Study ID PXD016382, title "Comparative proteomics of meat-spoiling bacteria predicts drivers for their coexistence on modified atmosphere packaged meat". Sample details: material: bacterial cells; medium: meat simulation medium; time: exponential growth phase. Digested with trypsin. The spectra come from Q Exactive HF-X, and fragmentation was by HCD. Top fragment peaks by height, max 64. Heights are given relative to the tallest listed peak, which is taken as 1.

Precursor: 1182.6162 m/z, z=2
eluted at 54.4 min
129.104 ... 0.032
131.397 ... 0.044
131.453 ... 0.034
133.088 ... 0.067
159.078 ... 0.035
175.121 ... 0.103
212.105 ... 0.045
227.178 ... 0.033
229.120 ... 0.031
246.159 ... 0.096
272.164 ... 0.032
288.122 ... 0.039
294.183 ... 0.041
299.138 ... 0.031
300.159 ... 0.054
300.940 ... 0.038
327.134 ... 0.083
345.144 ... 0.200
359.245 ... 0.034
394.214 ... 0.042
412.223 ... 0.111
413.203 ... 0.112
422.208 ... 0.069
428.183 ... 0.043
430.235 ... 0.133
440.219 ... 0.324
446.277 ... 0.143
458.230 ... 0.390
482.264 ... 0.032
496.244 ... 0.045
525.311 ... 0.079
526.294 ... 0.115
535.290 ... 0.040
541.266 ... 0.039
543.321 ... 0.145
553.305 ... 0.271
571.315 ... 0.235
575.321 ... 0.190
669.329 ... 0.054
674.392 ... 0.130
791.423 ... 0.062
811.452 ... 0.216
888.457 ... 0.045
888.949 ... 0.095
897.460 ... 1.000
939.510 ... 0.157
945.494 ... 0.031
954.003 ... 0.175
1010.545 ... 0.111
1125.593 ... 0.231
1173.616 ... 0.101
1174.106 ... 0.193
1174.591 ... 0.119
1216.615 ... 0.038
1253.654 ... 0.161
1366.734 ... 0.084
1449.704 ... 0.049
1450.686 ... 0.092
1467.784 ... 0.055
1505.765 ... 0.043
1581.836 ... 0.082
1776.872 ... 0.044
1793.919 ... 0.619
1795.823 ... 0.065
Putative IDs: {"GTADLLPDNTLQWQHVESIAR": "99%"}
Modifications: none | Calculated mass: 2363.1870 Da | Error: +13.1 ppm | Bond coverage: 17 of 20 | Protein match: Histidine--tRNA ligase (hisS, A0ABS7V4L8) | Position in protein: 11-31 | Organism: Leuconostoc gelidum | Observed mass: 2363.218 Da
Ions assigned:
b2 159.078
y1 175.121
b3-H2O 212.105
internal LL 227.178
internal DL 229.120
y2 246.159
internal SIA 272.164
internal TAD 288.122
internal ADL 300.159
b4-H2O 327.134
b4 345.144
y3 359.245
internal PDNT 428.183
a5 430.235
b5-H2O 440.219
y4 446.277
b5 458.230
internal PDNTL 541.266
a6 543.321
b6-H2O 553.305
b6 571.315
y5 575.321
internal PDNTLQ 669.329
y6 674.392
y13++ 791.423
y7 811.452
y15-H2O++ 888.457
y15-NH3++ 888.949
y15++ 897.460
y8 939.510
y16-NH3++ 945.494
y16++ 954.003
y17++ 1010.545
y9 1125.593
parent-H2O++ 1173.616
parent-NH3++ 1174.106
y10 1253.654
y11 1366.734
y12 1467.784
y13 1581.836
y15-NH3 1776.872
y15 1793.919